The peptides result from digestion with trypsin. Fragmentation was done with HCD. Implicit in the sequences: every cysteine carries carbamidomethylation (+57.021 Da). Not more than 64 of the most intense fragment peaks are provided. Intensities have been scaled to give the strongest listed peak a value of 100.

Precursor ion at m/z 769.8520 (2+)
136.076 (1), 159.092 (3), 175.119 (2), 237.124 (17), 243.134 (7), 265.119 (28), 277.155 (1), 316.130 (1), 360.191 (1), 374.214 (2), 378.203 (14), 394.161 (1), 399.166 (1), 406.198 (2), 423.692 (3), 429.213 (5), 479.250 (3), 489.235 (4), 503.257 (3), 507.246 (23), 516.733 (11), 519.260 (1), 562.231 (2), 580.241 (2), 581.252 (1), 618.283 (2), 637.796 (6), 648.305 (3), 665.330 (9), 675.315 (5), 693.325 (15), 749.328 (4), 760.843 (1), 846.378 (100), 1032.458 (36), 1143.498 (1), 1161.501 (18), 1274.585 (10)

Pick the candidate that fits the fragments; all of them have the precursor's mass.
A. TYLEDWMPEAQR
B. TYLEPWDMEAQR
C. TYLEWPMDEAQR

Option C, TYLEWPMDEAQR.

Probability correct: 99%
Peaks accounted for:
136.076	immonium Y
159.092	immonium W
175.119	y1
237.124	a2
243.134	LE internal
265.119	b2
277.155	YL internal
316.130	EW internal
360.191	b3-H2O
374.214	y3
378.203	b3
406.198	YLE internal
423.692	y7(2+)
429.213	LEW internal
479.250	a4
489.235	b4-H2O
503.257	y4
507.246	b4
516.733	y8(2+)
581.252	y9(2+)
618.283	y5
637.796	y10(2+)
665.330	a5
675.315	b5-H2O
693.325	b5
749.328	y6
760.843	precursor-H2O(2+)
846.378	y7
1032.458	y8
1143.498	y9-H2O
1161.501	y9
1274.585	y10